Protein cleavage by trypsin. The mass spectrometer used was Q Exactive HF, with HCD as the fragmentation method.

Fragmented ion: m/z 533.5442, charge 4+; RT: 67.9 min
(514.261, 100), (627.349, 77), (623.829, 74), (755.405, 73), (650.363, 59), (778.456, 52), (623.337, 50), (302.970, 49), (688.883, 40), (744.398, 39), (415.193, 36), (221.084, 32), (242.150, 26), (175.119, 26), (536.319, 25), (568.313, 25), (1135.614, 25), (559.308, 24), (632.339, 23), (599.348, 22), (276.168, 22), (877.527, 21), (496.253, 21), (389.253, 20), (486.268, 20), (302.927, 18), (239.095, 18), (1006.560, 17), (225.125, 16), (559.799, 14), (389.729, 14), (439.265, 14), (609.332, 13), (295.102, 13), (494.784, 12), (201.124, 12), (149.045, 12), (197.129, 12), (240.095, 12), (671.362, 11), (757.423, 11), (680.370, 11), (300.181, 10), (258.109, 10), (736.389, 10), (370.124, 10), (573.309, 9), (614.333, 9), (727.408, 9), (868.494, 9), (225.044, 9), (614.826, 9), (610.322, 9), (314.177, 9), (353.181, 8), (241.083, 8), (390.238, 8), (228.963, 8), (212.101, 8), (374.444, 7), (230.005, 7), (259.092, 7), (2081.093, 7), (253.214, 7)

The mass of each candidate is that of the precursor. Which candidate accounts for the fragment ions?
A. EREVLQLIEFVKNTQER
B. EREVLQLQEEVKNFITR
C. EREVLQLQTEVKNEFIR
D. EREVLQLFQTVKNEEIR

B, that is, EREVLQLQEEVKNFITR. b and y ions matched: 9 for A, 20 for B, 12 for C and 10 for D.

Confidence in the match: almost certain, 99%
Identified fragments:
175.119: y1
276.168: y2
389.253: y3
536.319: y4
650.363: y5
778.456: y6
389.729: y6^2+
877.527: y7
439.265: y7^2+
1006.560: y8
1135.614: y9
568.313: y9^2+
632.339: y10^2+
688.883: y11^2+
415.193: b3
514.261: b4
627.349: b5
314.177: b5^2+
755.405: b6
868.494: b7
494.784: y8-H2O^2+
559.308: y9-H2O^2+
559.799: y9-NH3^2+
623.337: y10-H2O^2+
623.829: y10-NH3^2+
680.370: y11-NH3^2+
744.398: y12-NH3^2+
496.253: b4-H2O
609.332: b5-H2O
610.322: b5-NH3
486.268: a4
599.348: a5
727.408: a6
241.083: internal EE-H2O
242.150: internal LQ
258.109: internal QE
259.092: internal EE